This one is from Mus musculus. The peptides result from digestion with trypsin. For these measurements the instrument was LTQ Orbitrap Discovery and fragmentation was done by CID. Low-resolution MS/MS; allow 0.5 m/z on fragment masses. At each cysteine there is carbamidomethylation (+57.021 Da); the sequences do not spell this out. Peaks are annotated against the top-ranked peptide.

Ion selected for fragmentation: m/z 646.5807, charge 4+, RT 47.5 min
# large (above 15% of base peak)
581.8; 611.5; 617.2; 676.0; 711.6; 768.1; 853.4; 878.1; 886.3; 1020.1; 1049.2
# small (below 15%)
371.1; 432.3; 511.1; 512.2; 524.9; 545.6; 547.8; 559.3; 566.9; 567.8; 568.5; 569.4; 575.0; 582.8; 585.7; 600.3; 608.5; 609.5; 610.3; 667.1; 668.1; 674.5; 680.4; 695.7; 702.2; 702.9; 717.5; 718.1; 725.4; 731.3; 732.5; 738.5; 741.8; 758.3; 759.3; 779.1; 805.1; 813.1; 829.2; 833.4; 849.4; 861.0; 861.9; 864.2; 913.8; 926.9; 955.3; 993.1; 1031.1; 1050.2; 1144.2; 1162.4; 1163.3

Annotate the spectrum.
432.3 y4+, 731.3 y7+ +GEL, 567.8 y10++ +QKF, 611.5 y11++ +S, 676.0 y12++ +E, 711.6 y13++ +A, 768.1 y14++ +L, 849.4 y15++ +Y, 878.1 y16++ +G, 371.1 b4+, 758.3 b8+, 829.2 b9+ +A, 886.3 b10+ +G, 1049.2 b11+ +Y, 1162.4 b12+ +L, 581.8 b12++, 617.2 b13++ +A, 725.4 b15++ +ES, 853.4 b17++ +QK, 926.9 b18++ +F, 1020.1 b20++ +GE, 732.5 y7+ isotope, 759.3 b8+ isotope, 1050.2 b11+ isotope, 1163.3 b12+ isotope

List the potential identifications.
AGLEQGSDAGYLAESQKFGELALTK
Match probability: 99%

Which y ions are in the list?
y4, y7, y10, y11, y12, y13, y14, y15 and y16.

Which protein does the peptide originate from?
Trifunctional enzyme subunit alpha, mitochondrial (Hadha, Q8BMS1), residues 310 to 334.

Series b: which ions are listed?
b4, b8, b9, b10, b11, b12, b13, b15, b17, b18 and b20.